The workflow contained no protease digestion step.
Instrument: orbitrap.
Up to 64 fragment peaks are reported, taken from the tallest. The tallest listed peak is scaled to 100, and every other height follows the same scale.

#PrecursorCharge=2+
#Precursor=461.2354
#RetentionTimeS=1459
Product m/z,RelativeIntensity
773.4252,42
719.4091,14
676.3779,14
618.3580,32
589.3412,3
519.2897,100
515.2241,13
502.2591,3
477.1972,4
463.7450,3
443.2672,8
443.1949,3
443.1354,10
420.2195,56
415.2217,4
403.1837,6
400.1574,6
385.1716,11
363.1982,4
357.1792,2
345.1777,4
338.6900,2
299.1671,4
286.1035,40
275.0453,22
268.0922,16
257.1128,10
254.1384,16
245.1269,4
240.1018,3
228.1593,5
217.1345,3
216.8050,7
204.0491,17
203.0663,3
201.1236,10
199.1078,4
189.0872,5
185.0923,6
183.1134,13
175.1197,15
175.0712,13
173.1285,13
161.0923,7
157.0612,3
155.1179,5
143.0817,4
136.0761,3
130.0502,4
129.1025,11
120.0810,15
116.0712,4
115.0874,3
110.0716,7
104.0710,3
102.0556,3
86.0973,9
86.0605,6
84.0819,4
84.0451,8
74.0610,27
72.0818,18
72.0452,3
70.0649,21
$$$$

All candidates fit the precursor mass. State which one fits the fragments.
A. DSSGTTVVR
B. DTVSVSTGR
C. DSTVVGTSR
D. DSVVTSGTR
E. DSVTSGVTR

C, that is, DSTVVGTSR. b and y ion matches: 3 for A, 5 for B, 9 for C, 5 for D and 5 for E.

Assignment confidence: 0.99
Ion assignments: 72.0818 (imm. V), 74.0610 (imm. T), 161.0923 (internal ST-CO), 173.1285 (internal TV-CO), 175.0712 (a2), 175.1197 (y1), 183.1134 (internal TV-H2O), 189.0872 (internal ST), 201.1236 (internal TV), 203.0663 (b2), 245.1269 (y2-NH3), 286.1035 (b3-H2O), 345.1777 (internal VGTS), 363.1982 (y3), 385.1716 (b4-H2O), 403.1837 (b4), 420.2195 (y4), 502.2591 (b5), 519.2897 (y5), 618.3580 (y6), 719.4091 (y7)